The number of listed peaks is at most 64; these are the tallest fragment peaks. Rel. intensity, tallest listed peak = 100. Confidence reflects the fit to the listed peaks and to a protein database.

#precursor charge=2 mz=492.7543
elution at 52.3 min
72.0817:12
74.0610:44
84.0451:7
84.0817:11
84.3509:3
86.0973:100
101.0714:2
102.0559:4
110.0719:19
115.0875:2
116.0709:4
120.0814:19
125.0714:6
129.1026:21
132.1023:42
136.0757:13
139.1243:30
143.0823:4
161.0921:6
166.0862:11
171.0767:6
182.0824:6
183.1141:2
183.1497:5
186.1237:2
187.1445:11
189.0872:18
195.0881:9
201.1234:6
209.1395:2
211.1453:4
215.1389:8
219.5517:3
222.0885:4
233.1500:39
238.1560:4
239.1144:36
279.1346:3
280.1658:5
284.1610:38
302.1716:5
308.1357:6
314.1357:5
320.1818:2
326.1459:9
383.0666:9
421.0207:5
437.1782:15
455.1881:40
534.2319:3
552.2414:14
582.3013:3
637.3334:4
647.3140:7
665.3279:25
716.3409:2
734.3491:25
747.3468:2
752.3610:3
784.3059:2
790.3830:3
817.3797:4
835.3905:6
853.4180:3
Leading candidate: THSEPLSTI (0.99)
Share of listed intensity explained: 67%
Bond coverage: 7 of 8
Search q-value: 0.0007
Source protein: Coiled-coil domain-containing protein 14 (CCDC14, Q49A88)
Protein's organism: Homo sapiens
Explained peaks:
- y1+, 132.1023
- y2+, 233.1500
- y3+, 320.1818
- b2+, 239.1144
- b3+, 326.1459
- b4+, 455.1881
- b5+, 552.2414
- b6+, 665.3279
- b7+, 752.3610
- y2-H2O+, 215.1389
- y3-H2O+, 302.1716
- b3-H2O+, 308.1357
- b4-H2O+, 437.1782
- b5-H2O+, 534.2319
- b6-H2O+, 647.3140
- b7-H2O+, 734.3491
- b8-H2O+, 835.3905
- a1+, 74.0610
- a6+, 637.3334
- internal-ST-CO, 161.0921
- internal-ST-H2O, 171.0767
- internal-LS-H2O, 183.1141
- internal-PL-CO, 183.1497
- internal-ST, 189.0872
- internal-LS, 201.1234
- internal-PL, 211.1453
- internal-SEP, 314.1357
- imm E-H2O, 84.0451
- imm L/I, 86.0973
- imm E, 102.0559
- imm H, 110.0719

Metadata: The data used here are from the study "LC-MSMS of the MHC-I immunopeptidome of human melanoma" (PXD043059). The sample originates from Homo sapiens. Recorded for this sample: extract: MHC class I immunoprecipitated peptides. These peptides were analyzed without prior protease digestion. Acquired on orbitrap.